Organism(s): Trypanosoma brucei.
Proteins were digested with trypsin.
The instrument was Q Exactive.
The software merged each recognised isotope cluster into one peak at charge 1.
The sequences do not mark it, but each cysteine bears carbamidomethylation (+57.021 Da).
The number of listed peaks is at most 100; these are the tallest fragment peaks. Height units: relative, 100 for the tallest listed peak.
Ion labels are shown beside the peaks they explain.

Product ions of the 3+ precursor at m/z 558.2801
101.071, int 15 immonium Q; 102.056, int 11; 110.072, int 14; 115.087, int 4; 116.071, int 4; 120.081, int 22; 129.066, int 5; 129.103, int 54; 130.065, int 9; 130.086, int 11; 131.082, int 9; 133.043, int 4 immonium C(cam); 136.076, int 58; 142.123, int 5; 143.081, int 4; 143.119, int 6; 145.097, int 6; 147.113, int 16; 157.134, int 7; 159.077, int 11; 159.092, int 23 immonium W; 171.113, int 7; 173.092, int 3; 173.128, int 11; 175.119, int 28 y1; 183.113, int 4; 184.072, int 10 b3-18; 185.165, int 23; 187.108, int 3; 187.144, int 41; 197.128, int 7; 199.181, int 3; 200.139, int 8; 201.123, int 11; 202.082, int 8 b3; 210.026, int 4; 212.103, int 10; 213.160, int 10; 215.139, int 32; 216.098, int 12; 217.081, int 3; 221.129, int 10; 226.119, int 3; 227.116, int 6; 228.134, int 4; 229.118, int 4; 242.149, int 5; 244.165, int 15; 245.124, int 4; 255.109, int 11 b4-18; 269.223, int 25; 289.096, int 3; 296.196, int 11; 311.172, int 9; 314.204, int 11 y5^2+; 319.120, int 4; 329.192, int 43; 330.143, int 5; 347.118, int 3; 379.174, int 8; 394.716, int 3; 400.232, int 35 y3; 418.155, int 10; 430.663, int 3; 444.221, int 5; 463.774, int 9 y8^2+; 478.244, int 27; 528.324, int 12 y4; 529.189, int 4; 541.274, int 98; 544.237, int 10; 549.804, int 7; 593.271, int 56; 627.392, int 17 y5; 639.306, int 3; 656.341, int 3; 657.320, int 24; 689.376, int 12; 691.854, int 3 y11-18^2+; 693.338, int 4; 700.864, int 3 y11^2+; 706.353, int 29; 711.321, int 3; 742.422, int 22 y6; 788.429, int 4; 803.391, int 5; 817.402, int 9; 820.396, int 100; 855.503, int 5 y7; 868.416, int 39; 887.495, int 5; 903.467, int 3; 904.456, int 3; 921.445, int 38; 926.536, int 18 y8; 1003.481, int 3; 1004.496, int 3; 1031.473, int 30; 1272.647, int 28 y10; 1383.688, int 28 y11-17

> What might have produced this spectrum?
1. GGSAQCWALDVKPQR	0.99

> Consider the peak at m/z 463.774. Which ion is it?
At m/z 463.774: y8^2+, corresponding to the last 8 residues (ALDVKPQR), charge 2+.